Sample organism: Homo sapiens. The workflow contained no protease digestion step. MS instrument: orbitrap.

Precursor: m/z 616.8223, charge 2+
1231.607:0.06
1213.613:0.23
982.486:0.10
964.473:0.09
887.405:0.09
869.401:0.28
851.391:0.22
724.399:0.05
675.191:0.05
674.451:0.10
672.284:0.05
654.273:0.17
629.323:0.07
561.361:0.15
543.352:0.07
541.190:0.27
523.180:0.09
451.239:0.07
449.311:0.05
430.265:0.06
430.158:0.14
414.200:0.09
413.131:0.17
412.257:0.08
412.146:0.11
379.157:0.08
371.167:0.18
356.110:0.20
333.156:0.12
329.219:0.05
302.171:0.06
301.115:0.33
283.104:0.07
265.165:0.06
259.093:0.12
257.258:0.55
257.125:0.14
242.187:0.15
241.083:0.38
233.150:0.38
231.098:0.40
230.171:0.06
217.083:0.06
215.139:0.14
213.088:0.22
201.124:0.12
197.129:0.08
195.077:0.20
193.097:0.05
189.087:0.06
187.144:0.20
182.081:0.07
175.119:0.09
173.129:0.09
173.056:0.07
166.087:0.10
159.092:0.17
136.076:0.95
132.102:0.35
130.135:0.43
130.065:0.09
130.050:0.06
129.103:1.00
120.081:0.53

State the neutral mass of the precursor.
Taking the proton mass 1.00728 off the m/z and then multiplying by 2 gives 1231.630 Da.

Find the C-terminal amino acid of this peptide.
Leucine or isoleucine, written L/I.

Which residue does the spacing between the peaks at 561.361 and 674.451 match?
The match is leucine or isoleucine (L/I): gap 113.090, residue mass 113.084.

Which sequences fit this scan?
EEDGQLKSLTI [99%]

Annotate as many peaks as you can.
132.102 [y1+], 233.150 [y2+], 561.361 [y5+], 674.451 [y6+], 430.265 [y8++], 259.093 [b2+], 672.284 [b6+], 887.405 [b8+], 215.139 [y2-H2O+], 543.352 [y5-H2O+], 241.083 [b2-H2O+], 356.110 [b3-H2O+], 413.131 [b4-H2O+], 541.190 [b5-H2O+], 654.273 [b6-H2O+], 869.401 [b8-H2O+], 982.486 [b9-H2O+], 231.098 [a2+], 301.115 [DGQ internal], 302.171 [SLT internal], 329.219 [LKS internal], 414.200 [DGQL internal], 430.158 [EDGQ internal]

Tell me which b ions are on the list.
b2, b6 and b8.

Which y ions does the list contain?
y1, y2, y5, y6 and y8.